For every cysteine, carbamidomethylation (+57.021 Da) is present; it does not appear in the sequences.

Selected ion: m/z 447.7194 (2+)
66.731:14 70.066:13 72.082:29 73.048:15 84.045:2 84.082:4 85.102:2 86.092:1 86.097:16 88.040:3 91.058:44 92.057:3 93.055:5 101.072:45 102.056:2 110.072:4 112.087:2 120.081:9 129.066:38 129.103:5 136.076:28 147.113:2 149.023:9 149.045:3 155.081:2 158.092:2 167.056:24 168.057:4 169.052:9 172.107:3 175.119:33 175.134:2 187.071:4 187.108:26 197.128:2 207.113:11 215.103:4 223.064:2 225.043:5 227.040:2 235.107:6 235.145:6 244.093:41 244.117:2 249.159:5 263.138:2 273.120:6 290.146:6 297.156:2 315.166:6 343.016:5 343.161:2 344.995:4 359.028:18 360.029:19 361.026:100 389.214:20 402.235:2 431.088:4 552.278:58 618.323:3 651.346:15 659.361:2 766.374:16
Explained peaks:
y1 +R: 175.119
y2 +D: 290.146
y3 +V: 389.214
y4 +Y: 552.278
y5 +V: 651.346
y6 +D: 766.374
b2 +GA: 129.066
b3 +D: 244.093
b4 +V: 343.161
y1-NH3: 158.092
y2-NH3: 273.120
a2: 101.072
a4: 315.166
internal AD: 187.071
internal DV-CO: 187.108
internal DV: 215.103
internal VY-CO: 235.145
internal VY: 263.138
imm(V): 72.082
imm(D): 88.040
imm(R-NH3): 112.087
imm(Y): 136.076
Sequence: GADVYVDR - confident
PTMs: none
Molecular formula: C38H59N11O14
Bonds covered: 6 of 7
Organism: Myxococcus xanthus
Measured neutral mass: 893.424 Da

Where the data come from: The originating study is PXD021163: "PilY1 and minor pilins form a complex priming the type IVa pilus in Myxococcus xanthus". Taxonomy: Myxococcus xanthus DK 1622. Sample details: strain: DK1622 derivative. Proteins were cut into peptides with trypsin. The instrument in this experiment was Q Exactive.